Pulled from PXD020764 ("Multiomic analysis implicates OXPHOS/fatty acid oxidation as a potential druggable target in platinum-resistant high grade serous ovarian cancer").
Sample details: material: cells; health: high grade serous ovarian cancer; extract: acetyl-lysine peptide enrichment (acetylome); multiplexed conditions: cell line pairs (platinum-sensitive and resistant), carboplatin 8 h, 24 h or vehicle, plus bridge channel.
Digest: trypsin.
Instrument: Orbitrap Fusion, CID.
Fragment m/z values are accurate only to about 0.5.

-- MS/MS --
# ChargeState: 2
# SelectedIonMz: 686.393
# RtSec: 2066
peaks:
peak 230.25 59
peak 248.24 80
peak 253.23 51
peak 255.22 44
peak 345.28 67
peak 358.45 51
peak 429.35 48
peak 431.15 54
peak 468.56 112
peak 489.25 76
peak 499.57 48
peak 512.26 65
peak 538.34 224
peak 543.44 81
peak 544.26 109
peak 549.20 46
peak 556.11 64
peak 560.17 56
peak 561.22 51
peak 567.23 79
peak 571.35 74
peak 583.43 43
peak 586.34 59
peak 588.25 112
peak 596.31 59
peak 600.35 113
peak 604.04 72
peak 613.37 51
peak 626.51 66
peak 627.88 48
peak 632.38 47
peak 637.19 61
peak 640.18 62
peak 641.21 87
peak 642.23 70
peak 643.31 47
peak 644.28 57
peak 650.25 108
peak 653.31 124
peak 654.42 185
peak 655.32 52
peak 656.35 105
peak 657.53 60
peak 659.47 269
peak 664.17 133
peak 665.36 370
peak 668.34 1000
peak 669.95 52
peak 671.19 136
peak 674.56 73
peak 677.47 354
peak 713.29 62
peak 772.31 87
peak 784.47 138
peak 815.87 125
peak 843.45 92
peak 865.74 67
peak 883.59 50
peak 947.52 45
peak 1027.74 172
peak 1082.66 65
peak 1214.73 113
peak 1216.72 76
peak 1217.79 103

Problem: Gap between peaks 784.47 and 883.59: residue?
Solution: gap=99.12; residue=valine (V); residue mass=99.07

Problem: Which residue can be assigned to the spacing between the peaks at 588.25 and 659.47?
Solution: Gap of 71.22 observed, consistent with residue mass 71.04 for alanine (A).

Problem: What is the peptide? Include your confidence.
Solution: [TMT6plex]-DGSVAIASK[Acetyl]PR [near certain, 99%]

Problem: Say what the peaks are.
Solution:
255.22 → y(2)-NH3
345.28 → b(1)
489.25 → b(3)
512.26 → y(4)-NH3
583.43 → y(5)-NH3
588.25 → b(4)
600.35 → y(5)
641.21 → b(5)-H2O
659.47 → b(5)
677.47 → precursor-H2O²⁺
713.29 → y(6)
772.31 → b(6)
784.47 → y(7)
843.45 → b(7)
883.59 → y(8)
1027.74 → y(10)
1082.66 → b(9)-H2O